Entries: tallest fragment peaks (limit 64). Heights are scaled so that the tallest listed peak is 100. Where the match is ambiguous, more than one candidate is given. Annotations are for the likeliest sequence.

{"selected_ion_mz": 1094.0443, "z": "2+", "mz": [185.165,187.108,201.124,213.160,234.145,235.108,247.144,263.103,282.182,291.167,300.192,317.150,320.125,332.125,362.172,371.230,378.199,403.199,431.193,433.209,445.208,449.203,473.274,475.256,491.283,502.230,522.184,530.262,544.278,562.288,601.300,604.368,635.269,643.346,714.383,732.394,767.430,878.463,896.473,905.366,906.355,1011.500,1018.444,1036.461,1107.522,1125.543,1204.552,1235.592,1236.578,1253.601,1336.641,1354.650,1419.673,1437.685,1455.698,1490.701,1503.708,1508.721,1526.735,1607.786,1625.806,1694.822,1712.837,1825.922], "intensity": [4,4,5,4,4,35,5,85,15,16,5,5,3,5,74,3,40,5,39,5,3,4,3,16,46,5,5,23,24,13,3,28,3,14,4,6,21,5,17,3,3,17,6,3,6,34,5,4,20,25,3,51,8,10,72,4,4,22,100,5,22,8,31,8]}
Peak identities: 234.145 y2; 291.167 y3; 378.199 y4; 491.283 y5; 604.368 y6; 767.430 y7; 896.473 y8; 1011.500 y9; 1125.543 y10; 1253.601 y11; 1354.650 y12; 1455.698 y13; 1526.735 y14; 1625.806 y15; 1712.837 y16; 1825.922 y17; 263.103 b2; 362.172 b3; 475.256 b4; 562.288 b5; 732.394 b7; 473.274 y5-H2O; 878.463 y8-H2O; 1235.592 y11-H2O; 1236.578 y11-NH3; 1336.641 y12-H2O; 1437.685 y13-H2O; 1508.721 y14-H2O; 1607.786 y15-H2O; 1694.822 y16-H2O; 544.278 b5-H2O; 643.346 b6-H2O; 714.383 b7-H2O; 235.108 a2; 185.165 VL-CO internal; 187.108 SV internal; 201.124 LS internal; 213.160 VL internal; 247.144 FV internal; 282.182 VLS-H2O internal; 300.192 VLS internal; 371.230 LSVA internal; 445.208 TTQN internal; 522.184 NDEY internal
Suggested sequence: DFVLSVATTQNDEYILSGSK
Match confidence: 0.99
PTMs: none
Explained intensity: 87%
Bonds covered: 17 of 19
Protein: General transcriptional corepressor TUP1 (TUP1, P16649)
Residues: 631-650
Neutral mass: 2186.074 Da
Order not fixed by the main ion series: D1-F2, S19-K20

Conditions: Sample source (organism): Saccharomyces cerevisiae. The peptides result from digestion with trypsin. The spectra were recorded on Orbitrap Fusion Lumos. Fragment peaks have been charge-reduced to 1+ wherever their charge could be determined.